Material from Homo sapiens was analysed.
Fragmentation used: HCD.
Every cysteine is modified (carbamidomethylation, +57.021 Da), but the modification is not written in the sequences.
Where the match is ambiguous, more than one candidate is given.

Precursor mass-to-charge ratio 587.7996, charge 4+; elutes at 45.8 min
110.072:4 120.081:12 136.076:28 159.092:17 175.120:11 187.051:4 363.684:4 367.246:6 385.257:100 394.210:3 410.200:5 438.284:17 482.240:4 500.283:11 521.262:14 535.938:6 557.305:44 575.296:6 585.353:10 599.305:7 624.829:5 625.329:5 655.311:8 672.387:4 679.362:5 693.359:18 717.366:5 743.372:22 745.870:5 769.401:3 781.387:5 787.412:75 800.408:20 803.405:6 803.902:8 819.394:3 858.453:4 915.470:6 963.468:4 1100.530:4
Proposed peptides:
1) RPLAFSDAGPHVHYGWGDPIR (high, 99%)
Mods: none; Formula: C108H154N32O28; Theoretical neutral mass: 2347.1610 Da; Error: +3.5 ppm; Bonds covered: 16 of 20; Organism: Homo sapiens; Measured neutral mass: 2347.169 Da; Residues the ladder does not order: R1-L3, P10-H11, P19-I20
Explained peaks: {"imm H": 110.072, "imm F": 120.081, "imm Y": 136.076, "imm W": 159.092, "y_1": 175.120, "y_6-NH3++": 363.684, "b_3": 367.246, "y_3": 385.257, "b_7++": 394.210, "b_4": 438.284, "y_8++": 482.240, "y_4": 500.283, "y_14+++": 521.262, "b_15+++": 535.938, "y_5": 557.305, "b_11++": 575.296, "b_5": 585.353, "b_12++": 624.829, "b_12++ isotope": 625.329, "b_18+++": 655.311, "b_6": 672.387, "b_13++": 693.359, "y_12++": 717.366, "y_13++": 745.870, "b_7-H2O": 769.401, "y_14++": 781.387, "b_7": 787.412, "y_7": 800.408, "b_15++": 803.405, "b_15++ isotope": 803.902, "b_8": 858.453, "b_9": 915.470, "y_8": 963.468, "y_9": 1100.530}